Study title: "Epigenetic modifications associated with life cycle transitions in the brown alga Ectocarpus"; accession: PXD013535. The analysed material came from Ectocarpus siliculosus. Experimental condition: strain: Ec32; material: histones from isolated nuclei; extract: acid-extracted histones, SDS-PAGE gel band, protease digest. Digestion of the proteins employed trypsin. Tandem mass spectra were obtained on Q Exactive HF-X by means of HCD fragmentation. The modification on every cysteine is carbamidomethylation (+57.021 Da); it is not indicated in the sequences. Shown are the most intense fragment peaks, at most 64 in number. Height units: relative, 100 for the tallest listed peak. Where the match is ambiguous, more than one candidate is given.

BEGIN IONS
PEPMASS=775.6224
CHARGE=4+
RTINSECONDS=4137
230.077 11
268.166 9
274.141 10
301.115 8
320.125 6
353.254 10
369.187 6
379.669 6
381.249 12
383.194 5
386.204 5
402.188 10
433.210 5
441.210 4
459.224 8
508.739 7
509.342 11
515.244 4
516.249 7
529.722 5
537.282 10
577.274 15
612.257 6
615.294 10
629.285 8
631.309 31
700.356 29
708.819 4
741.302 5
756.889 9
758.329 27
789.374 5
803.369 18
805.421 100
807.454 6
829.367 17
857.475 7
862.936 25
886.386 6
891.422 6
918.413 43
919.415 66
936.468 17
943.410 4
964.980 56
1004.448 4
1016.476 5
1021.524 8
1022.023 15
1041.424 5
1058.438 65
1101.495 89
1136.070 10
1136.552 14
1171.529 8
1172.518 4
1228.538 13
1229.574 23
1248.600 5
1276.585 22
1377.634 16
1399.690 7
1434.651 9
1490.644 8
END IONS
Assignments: 805.421 is y14++, 1101.495 is y9, 1058.438 is b10, 964.980 is y17++, 700.356 is y12++, 758.329 is b6, 862.936 is y15++, 1229.574 is y10, 803.369 is y6, 829.367 is b7, 936.468 is y16++, 577.274 is y4, 1022.023 is y18++ M+1, 1228.538 is b12, 381.249 is int PLGL, 230.077 is int GGD, 509.342 is int PLGLK, 615.294 is y10++, 537.282 is y14+++, 1136.070 is y21++, 402.188 is y6++, 756.889 is y13++, 268.166 is int PLG, 629.285 is b5, 1021.524 is y18++, 1490.644 is b14, 301.115 is int AGGD, 1171.529 is b11, 1399.690 is y12, 612.257 is b5-NH3, 886.386 is b8, 320.125 is int GFD, 379.669 is b6++, 529.722 is b10++, 741.302 is b6-NH3, 1041.424 is b10-NH3, 433.210 is int DLGF, 383.194 is int DPLG, 386.204 is b3, 943.410 is b9, 515.244 is b4, 1004.448 is y8
Putative IDs: {"KQEENEAGGDLGFDPLGLKPSNPESWER": "99%"}
Mods: none; Formula: C134H203N37O48; Precursor mass error: +0.8 ppm; Matched intensity: 71%; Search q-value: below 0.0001; Protein match: Light harvesting complex protein (LHCP5, D8LDI3); Location: 163-190; Protein's organism: Ectocarpus siliculosus; Measured neutral mass: 3098.460 Da; Residues whose order the peaks leave open: K1-E3, G17-L18, S21-N22, P23-E24, S25-R28